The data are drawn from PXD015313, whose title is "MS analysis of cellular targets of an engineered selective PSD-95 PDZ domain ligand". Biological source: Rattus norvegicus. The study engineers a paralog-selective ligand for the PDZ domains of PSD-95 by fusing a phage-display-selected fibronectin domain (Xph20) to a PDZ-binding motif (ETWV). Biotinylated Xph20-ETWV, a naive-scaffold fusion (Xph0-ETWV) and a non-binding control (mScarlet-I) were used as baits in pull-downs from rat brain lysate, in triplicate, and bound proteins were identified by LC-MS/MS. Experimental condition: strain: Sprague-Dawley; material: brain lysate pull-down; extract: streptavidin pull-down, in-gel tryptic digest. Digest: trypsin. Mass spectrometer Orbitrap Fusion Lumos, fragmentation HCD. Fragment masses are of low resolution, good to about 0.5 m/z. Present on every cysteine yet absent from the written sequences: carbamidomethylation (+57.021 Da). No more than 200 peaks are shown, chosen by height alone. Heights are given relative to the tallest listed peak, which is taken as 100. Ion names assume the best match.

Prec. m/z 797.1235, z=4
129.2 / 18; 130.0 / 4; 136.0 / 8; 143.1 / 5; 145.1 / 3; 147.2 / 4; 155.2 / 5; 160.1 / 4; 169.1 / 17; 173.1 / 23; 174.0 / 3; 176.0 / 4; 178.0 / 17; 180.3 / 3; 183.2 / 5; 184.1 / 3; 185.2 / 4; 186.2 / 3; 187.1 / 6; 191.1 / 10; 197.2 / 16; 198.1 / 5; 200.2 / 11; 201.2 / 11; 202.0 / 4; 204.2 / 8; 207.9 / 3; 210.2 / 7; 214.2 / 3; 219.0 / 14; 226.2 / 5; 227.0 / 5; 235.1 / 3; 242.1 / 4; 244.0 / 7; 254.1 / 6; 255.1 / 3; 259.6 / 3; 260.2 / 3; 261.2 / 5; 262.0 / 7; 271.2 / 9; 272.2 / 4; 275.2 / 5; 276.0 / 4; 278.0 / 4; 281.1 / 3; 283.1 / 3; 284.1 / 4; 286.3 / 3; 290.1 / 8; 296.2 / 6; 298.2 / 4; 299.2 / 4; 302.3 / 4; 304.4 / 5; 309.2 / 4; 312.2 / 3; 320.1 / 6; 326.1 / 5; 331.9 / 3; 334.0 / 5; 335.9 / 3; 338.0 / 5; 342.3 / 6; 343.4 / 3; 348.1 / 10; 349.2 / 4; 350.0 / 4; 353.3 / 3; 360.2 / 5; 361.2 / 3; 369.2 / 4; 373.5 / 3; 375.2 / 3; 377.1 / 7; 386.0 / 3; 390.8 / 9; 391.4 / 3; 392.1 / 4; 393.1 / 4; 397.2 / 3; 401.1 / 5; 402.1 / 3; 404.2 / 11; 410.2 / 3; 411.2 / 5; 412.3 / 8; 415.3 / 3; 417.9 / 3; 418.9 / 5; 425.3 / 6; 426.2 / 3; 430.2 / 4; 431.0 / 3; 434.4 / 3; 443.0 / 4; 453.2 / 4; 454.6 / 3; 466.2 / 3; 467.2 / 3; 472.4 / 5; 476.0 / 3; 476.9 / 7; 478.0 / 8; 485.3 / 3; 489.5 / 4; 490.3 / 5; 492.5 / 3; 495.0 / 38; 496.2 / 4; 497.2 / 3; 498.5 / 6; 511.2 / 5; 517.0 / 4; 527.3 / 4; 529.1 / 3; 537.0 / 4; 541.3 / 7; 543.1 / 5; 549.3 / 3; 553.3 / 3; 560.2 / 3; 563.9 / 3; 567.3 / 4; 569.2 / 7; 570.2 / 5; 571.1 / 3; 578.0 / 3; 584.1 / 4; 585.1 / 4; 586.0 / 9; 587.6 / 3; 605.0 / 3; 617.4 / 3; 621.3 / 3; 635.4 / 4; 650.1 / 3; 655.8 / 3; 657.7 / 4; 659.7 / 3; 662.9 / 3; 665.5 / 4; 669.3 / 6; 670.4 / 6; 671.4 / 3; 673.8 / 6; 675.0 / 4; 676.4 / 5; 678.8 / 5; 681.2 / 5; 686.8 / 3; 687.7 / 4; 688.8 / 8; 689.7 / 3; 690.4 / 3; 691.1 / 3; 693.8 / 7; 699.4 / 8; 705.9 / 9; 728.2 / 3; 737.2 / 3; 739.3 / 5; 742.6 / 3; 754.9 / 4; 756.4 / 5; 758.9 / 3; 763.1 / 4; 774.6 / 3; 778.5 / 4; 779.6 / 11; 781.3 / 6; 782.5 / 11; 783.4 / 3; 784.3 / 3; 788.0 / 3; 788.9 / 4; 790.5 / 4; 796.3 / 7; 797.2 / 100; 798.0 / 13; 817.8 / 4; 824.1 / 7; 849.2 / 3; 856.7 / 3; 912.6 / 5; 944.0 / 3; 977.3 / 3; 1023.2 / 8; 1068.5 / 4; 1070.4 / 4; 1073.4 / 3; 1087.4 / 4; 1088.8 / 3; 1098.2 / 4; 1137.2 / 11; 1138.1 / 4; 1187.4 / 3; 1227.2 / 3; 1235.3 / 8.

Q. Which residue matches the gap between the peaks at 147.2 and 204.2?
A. Gap of 57.0 observed, consistent with residue mass 57.0 for glycine (G).

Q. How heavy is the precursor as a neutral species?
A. Taking the proton mass 1.00728 off the m/z and then multiplying by 4 gives 3184.465 Da.

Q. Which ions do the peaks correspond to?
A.
  147.2 y1 +K
  204.2 y2 +G
  275.2 y3 +A
  412.3 y4 +H
  541.3 y5 +E
  669.3 y6 +K
  782.5 y7 +L
  1023.2 y18(2+)
  1137.2 y20(2+) +VE
  1235.3 y22(2+) +PV
  348.1 b3 +SIM[Oxidation]
  490.3 b5 +AA
  778.5 b16(2+)
  129.2 y1-18
  173.1 a2
  136.0 immonium Y
  783.4 y7 isotope

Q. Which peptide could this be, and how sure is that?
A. SIM[Oxidation]AAAGVPVVEGYHGNDQSDECLKEHAGK
Estimated confidence: very high
Alternative assignments: none close

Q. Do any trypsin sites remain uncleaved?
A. The missed-cleavage count is 1, with no cut after K25.

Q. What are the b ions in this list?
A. b3, b5 and b16.

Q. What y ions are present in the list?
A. y1, y2, y3, y4, y5, y6, y7, y18, y20 and y22.

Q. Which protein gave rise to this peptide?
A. Methylcrotonoyl-CoA carboxylase subunit alpha, mitochondrial (Mccc1, Q5I0C3), residues 164 to 193.